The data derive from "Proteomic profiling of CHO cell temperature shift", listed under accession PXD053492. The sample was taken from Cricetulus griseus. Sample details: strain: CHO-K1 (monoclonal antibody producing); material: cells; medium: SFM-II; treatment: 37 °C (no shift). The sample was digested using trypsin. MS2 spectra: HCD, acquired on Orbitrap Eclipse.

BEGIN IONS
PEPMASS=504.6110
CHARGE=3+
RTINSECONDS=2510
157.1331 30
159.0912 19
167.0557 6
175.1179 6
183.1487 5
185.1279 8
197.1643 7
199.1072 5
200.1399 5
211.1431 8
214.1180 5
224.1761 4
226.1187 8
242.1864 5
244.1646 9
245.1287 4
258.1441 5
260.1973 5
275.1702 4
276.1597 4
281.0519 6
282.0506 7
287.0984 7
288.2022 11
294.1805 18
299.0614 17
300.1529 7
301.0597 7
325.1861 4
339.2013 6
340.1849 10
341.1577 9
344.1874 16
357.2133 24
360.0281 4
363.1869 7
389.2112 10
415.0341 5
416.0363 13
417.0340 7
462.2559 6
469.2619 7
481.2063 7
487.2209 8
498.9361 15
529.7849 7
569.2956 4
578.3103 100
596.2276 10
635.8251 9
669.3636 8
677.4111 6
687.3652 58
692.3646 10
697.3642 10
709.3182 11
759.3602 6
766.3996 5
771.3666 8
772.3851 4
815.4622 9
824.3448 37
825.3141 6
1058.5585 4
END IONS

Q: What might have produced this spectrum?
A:
#1 KLDPGWKPQVSEK: firm

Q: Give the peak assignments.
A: y3 (363.1869) | y4 (462.2559) | y6 (687.3652) | y6^2 (344.1874) | y7 (815.4622) | y9 (1058.5585) | y9^2 (529.7849) | y10^2 (578.3103) | y11^2 (635.8251) | y12^2 (692.3646) | b2 (242.1864) | b3 (357.2133) | b6 (697.3642) | y2-H2O (258.1441) | b2-H2O (224.1761) | b3-H2O (339.2013) | b3-NH3 (340.1849) | p-NH3^3 (498.9361) | internal-PQ (226.1187) | internal-PQV (325.1861) | imm W (159.0912)
Probably co-isolated: ALDLDSSC[+57.0215]K, 2+, precursor 504.74. Ions: b2 (185.1279) | b3 (300.1529) | y4 (481.2063) | y6 (709.3182) | y7 (824.3448)